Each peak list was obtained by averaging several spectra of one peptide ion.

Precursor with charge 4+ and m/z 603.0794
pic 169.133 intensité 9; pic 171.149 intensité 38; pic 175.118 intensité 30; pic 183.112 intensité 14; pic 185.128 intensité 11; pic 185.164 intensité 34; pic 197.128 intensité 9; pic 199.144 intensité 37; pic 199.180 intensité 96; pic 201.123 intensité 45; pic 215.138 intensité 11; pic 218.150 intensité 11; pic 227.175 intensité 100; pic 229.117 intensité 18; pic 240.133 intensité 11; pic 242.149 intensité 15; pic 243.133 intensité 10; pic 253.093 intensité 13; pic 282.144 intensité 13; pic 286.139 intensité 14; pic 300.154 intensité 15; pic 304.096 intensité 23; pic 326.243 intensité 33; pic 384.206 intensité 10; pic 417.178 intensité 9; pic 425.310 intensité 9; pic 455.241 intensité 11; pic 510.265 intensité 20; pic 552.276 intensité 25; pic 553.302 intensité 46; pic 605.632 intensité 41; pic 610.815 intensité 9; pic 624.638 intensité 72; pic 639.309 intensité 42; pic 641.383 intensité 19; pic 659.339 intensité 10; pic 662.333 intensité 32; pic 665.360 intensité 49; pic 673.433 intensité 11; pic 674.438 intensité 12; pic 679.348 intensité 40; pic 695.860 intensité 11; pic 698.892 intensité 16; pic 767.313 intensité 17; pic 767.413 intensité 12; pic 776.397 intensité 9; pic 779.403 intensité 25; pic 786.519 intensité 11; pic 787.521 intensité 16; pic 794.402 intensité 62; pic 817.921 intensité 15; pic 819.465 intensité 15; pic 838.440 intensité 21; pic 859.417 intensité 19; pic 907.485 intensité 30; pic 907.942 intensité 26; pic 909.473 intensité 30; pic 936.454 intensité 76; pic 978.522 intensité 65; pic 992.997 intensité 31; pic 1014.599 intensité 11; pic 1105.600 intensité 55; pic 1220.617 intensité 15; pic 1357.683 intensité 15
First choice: LLVVIGPC[Carbamidomethyl]SIHDPVAAKEYATR
How sure: 99%
Formula: C108H177N29O31S
Protein: Phospho-2-dehydro-3-deoxyheptonate aldolase, Phe-sensitive (aroG, P0AB91)
Organism: Escherichia coli
Stretches of unproven order: S9-I10, P13-V14, Y19-T21
Assigned peaks: 175.12: y1 | 510.27: y4 | 639.31: y5 | 384.21: y6^2 | 838.44: y7 | 909.47: y8 | 455.24: y8^2 | 1105.60: y10 | 553.30: y10^2 | 1220.62: y11 | 610.82: y11^2 | 1357.68: y12 | 679.35: y12^2 | 779.40: y14^2 | 859.42: y15^2 | 907.94: y16^2 | 605.63: y16^3 | 936.45: y17^2 | 624.64: y17^3 | 993.00: y18^2 | 662.33: y18^3 | 227.18: b2 | 326.24: b3 | 425.31: b4 | 199.18: a2 | 169.13: int. PV-CO | 171.15: int. VV-CO | 183.11: int. SI-H2O | 197.13: int. PV | 199.14: int. VV | 201.12: int. SI | 242.15: int. VAA | 253.09: int. HD

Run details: Derived from Escherichia coli. How were the ions fragmented? By HCD.